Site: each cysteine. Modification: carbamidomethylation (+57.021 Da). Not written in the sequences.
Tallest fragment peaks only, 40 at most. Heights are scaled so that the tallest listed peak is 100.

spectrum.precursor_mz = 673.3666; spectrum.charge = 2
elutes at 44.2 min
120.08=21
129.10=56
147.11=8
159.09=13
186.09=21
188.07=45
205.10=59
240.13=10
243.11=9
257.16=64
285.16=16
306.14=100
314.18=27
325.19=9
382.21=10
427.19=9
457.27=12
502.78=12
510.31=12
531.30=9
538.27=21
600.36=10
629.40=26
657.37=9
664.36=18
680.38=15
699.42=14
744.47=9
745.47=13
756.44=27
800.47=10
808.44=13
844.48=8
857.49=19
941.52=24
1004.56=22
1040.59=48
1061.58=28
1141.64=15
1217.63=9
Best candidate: AGGVGPVQKFVTW, confident
Chemical formula: C64H96N16O16
Calculated mass: 1344.7190 Da
Matched intensity: 61%
Bonds covered: 8 of 12
Neutral mass: 1344.719 Da
Peptide ends: one end was not made by the enzyme
Order not fixed by the main ion series: A1-G3, P6-V7, K9-F10
Annotation: 120.08 [Imm-F]; 159.09 [Imm-W]; 186.09 [b3]; 205.10 [y1]; 257.16 [a4]; 285.16 [b4]; 306.14 [y2]; 325.19 [internal-PVQ]; 382.21 [internal-GPVQ]; 502.78 [y8++]; 531.30 [y9++]; 600.36 [internal-PVQKF]; 664.36 [p-H2O++]; 680.38 [y5]; 699.42 [internal-PVQKFV]; 808.44 [y6]; 941.52 [b10]; 1004.56 [y8]; 1040.59 [b11]; 1061.58 [y9]; 1141.64 [b12]

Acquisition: The mass spectrometer used was Orbitrap Fusion ETD, with HCD as the fragmentation method. Sample: chemically synthesised peptides.